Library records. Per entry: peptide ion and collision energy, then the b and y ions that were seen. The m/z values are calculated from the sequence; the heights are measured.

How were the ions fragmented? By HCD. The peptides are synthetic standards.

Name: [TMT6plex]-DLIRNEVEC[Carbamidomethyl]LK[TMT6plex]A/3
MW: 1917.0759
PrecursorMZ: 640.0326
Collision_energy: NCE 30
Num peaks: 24
345.20 662 b1
360.72 87 y4++
364.24 412 b4++
421.26 262 b5++
425.24 37 y5++
447.31 537 y2
458.28 162 b2
485.78 999 b6++
535.31 287 b7++
560.40 312 y3
571.37 250 b3
599.84 837 b8++
674.37 50 y9++
679.85 175 b9++
720.43 375 y4
730.91 50 y10++
736.39 87 b10++
787.45 312 y11++
849.47 237 y5
948.54 137 y6
970.55 25 b6
1077.58 37 y7
1191.62 50 y8
1198.66 12 b8

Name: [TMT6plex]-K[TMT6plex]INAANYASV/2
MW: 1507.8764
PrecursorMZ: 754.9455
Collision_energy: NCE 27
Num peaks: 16
205.12 50 y2
276.16 10 y3
439.22 10 y4
478.82 80 b5++
535.84 370 b6++
587.43 30 b1
617.37 649 b7++
652.89 999 b8++
696.41 470 b9++
700.51 20 b2
814.56 20 b3
885.59 20 b4
956.63 30 b5
1070.67 40 b6
1233.74 10 b7
1304.77 10 b8

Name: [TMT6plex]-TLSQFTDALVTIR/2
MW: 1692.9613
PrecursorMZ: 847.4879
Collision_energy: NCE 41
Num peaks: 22
175.12 669 y1
288.20 140 y2
331.22 689 b1
389.25 140 y3
444.30 360 b2
488.32 80 y4
531.33 290 b3
601.40 70 y5
659.39 519 b4
672.44 999 y6
787.47 80 y7
806.46 180 b5
888.51 80 y8
907.51 60 b6
1022.54 420 b7
1035.58 100 y9
1093.57 290 b8
1163.64 50 y10
1206.66 120 b9
1250.67 130 y11
1305.73 20 b10
1363.76 80 y12

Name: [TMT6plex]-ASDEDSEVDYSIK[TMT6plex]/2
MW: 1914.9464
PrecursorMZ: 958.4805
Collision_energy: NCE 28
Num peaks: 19
301.21 230 b1
376.28 699 y1
388.24 140 b2
489.36 130 y2
503.27 619 b3
576.39 330 y3
632.31 150 b4
739.46 999 y4
747.34 739 b5
854.48 150 y5
953.55 270 y6
963.41 260 b7
1062.48 190 b8
1169.63 500 y8
1177.51 779 b9
1284.65 130 y9
1340.57 110 b10
1413.69 280 y10
1540.69 130 b12

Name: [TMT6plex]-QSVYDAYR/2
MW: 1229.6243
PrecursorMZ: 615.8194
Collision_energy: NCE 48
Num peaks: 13
175.12 999 y1
338.18 100 y2
358.23 380 b1
409.22 729 y3
445.26 420 b2
524.25 40 y4
544.33 230 b3
687.31 20 y5
707.39 50 b4
786.38 10 y6
822.42 260 b5
873.41 30 y7
893.46 20 b6

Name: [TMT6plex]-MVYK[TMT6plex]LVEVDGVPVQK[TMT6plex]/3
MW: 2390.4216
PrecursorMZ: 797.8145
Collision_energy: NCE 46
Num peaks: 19
361.21 999 b1
376.28 919 y1
460.28 709 b2
490.80 629 b4++
504.33 759 y2
547.35 609 b5++
596.88 330 b6++
603.40 310 y3
623.34 380 b3
661.40 430 b7++
700.46 939 y4
768.45 240 b9++
796.96 120 b10++
799.52 40 y5
856.55 60 y6
980.60 190 b4
1093.68 90 b5
1192.75 40 b6
1321.80 30 b7

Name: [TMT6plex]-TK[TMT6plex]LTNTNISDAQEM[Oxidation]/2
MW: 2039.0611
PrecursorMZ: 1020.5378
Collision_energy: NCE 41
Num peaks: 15
166.05 330 y1
295.10 70 y2
331.22 70 b1
616.37 999 b7++
672.92 190 b8++
688.48 230 b2
716.43 80 b9++
773.95 549 b10++
801.56 130 b3
809.46 90 b11++
902.61 60 b4
1016.65 110 b5
1117.70 50 b6
1231.74 180 b7
1546.88 50 b10

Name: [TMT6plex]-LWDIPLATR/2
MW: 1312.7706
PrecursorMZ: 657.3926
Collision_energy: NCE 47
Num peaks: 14
175.12 380 y1
276.17 60 y2
343.25 260 b1
347.20 60 y3
460.29 30 y4
529.33 80 b2
557.34 220 y5
644.36 999 b3
670.42 490 y6
757.44 240 b4
785.45 40 y7
854.50 30 b5
967.58 10 b6
971.53 40 y8

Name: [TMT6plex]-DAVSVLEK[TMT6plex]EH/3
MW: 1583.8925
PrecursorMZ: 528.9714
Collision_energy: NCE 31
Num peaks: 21
156.08 999 y1
285.12 170 y2
321.69 200 y3++
345.20 60 b1
386.21 190 y4++
416.23 70 b2
442.76 330 y5++
492.29 50 y6++
515.30 160 b3
535.81 40 y7++
585.34 30 y8++
602.33 280 b4
620.86 10 y9++
642.38 120 y3
650.90 380 b8++
701.40 370 b5
715.42 739 b9++
771.42 130 y4
814.49 60 b6
884.50 60 y5
943.53 30 b7